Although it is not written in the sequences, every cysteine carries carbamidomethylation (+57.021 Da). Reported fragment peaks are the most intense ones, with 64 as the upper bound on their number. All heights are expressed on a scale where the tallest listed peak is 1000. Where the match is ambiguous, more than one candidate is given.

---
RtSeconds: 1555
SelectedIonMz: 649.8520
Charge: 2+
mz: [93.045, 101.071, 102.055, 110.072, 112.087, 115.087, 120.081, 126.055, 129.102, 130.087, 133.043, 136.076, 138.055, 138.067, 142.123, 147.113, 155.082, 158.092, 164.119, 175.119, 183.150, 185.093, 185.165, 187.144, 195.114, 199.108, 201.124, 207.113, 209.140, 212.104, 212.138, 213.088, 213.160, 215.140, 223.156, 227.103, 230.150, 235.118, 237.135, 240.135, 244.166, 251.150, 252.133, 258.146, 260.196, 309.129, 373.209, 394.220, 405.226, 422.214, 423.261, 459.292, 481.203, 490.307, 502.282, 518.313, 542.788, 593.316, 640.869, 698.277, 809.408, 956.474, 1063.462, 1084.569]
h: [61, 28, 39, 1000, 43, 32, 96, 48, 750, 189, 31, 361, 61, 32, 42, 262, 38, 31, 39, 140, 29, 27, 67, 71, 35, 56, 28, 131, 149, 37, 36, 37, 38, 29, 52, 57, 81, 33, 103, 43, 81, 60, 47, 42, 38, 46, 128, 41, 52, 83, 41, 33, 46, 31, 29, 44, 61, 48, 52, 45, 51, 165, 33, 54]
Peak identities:
ion	m/z
y1	147.113
y2	260.196
y3	423.261
y6	809.408
y7	956.474
y8	1084.569
y8++	542.788
y9++	593.316
b2	215.140
b4	490.307
y1-H2O	129.102
y1-NH3	130.087
a2	187.144
immonium Q	101.071
immonium E	102.055
immonium F	120.081
immonium Y	136.076
What it could be:
  ITKFEQEYLK (high, 99%)
Mods: none | Chemical formula: C61H95N13O18 | Calculated mass: 1297.6918 Da | Explained intensity: 40% | Cleavages seen: 7 of 9 | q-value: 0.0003 | Protein match: ATP synthase subunit alpha (M513_06218, A0A085M6R2) | Residues: 525-534 | Order taken from the database: E5-E7

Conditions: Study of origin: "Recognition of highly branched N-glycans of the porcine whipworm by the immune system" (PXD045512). Species: Trichuris suis. SDS-PAGE band excised, reduced, alkylated, in-gel trypsin digestion; nano-LC on Acclaim PepMap C18 (25 cm) with acetonitrile/formic acid gradient; Q Exactive HF Orbitrap, positive mode, top-10 HCD data-dependent acquisition. Enzyme used for proteolysis: trypsin.